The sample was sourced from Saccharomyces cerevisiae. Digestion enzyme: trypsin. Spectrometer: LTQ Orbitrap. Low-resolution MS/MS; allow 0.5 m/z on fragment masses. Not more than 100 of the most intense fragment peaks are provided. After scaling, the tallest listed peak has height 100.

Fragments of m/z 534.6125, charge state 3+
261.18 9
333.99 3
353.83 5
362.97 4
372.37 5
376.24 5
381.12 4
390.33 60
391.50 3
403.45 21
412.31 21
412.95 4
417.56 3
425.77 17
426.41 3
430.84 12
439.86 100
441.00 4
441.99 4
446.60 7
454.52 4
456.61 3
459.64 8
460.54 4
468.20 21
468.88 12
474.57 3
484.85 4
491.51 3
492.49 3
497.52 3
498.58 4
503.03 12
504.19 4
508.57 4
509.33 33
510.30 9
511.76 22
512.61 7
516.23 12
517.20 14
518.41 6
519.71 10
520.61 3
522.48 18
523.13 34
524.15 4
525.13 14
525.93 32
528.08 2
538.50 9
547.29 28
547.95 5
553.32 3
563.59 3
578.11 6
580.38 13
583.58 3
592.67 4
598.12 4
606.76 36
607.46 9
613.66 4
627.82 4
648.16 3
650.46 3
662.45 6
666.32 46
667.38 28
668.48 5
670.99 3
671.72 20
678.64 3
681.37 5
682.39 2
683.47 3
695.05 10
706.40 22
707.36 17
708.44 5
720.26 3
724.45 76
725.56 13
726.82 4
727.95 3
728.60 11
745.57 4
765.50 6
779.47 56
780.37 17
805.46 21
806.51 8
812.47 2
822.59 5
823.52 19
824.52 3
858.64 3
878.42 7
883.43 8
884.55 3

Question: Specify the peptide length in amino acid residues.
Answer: 16 residues long.

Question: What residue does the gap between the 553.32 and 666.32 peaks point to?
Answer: Taking the difference yields 113.00, in agreement with leucine or isoleucine (L/I), residue mass 113.08.

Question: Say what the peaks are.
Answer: {"y4": 509.33, "y5": 580.38, "y6": 667.38, "y7": 724.45, "y8": 823.52, "y8^2": 412.31, "b6": 553.32, "b7": 666.32, "b8": 779.47, "b8^2": 390.33, "b9": 878.42, "b9^2": 439.86, "b11^2": 511.76, "b12^2": 547.29, "y7-H2O": 706.40, "y8-H2O": 805.46, "y8-H2O^2": 403.45, "b9-H2O^2": 430.84, "b11-H2O^2": 503.03, "b12-H2O^2": 538.50, "b10^2 or a5": 468.20, "y4 iso1": 510.30, "b8 iso1": 780.37, "y8 iso1": 824.52}

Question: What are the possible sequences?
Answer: DHGEGGIIVGSALENK[+6.0201] (0.99)